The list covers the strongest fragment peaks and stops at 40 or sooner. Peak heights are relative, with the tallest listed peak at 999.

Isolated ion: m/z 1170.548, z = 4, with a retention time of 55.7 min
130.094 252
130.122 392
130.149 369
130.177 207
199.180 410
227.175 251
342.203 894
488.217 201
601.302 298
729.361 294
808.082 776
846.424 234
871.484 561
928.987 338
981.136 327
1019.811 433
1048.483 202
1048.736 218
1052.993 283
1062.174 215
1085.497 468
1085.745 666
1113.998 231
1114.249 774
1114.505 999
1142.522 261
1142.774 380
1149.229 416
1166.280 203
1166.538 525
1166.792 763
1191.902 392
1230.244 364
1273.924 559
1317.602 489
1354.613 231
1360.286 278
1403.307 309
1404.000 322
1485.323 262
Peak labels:
871.48  y16 2+
928.99  y17 2+ +D
808.08  y21 3+
846.42  y22 3+ +D
981.14  y26 3+
1062.17  y28 3+ +KD
1191.90  y31 3+ +EFL
1230.24  y32 3+ +D
1273.92  y33 3+ +M
1317.60  y34 3+ +M
1360.29  y35 3+ +Q
1114.00  y38 4+ +DMQ
227.18  b2 +IL
342.20  b3 +D
601.30  b5 +MQ
729.36  b6 +Q
1354.61  b35 3+
199.18  a2
1166.28  prec-NH3 4+
488.22  internal-LDMQ
1114.25  y38 4+ isotope
1114.51  y38 4+ 2nd isotope
1166.54  prec-NH3 4+ isotope
1166.79  prec-NH3 4+ 2nd isotope
Peptide call: ILDMQQMMDEFLKDSAMDDYRMDDIIGRMNLTPGAAQMLR
Est. probability: 90%
PTMs: none
Explained intensity: 66%
Protein: PDZ/DHR/GLGF domain protein (Amuc_1844, B2UN50)
Organism: Akkermansia muciniphila
Residues the ladder does not order: M4-Q5, E10-L12, K13-D14, S15-D18, Y20-D23, I25-A35, A36-R40

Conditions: The sample analysed here came from Akkermansia muciniphila ATCC BAA-835. Sample details: strain: MucT (ATCC BAA-835); material: cells; medium: basal medium; treatment: vehicle control; time: 12 h. Protease for the digest: trypsin. Mass spectrometer: Orbitrap Exploris 480. Fragmentation method: HCD.